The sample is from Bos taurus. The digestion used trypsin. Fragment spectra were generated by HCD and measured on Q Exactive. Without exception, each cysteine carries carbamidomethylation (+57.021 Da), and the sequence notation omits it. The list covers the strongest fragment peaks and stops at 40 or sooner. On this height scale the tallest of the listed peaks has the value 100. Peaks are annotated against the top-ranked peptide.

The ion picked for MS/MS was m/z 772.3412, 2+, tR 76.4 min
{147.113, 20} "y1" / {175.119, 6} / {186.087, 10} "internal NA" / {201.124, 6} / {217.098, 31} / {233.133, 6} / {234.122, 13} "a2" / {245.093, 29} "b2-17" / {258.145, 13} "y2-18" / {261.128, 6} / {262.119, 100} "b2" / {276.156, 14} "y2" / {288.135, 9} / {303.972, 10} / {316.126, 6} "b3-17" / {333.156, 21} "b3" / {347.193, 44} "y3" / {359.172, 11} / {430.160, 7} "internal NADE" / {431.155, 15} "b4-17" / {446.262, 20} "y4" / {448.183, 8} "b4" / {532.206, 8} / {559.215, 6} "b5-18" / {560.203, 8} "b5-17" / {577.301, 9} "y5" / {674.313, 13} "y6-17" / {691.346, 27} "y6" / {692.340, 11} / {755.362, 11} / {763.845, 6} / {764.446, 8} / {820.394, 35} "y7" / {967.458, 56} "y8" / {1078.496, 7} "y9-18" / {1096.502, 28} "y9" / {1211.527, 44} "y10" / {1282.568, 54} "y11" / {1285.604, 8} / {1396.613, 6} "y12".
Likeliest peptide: FNADEFENMVAEK
ID confidence: near certain
Mods: none
Calculated mass: 1542.6661 Da
Precursor mass error: +1.2 ppm
Matched intensity: 82%
Protein: Large ribosomal subunit protein uL16 (RPL10, Q9XSI3)
Position in protein: 176-188
Order not shown by the fragments: none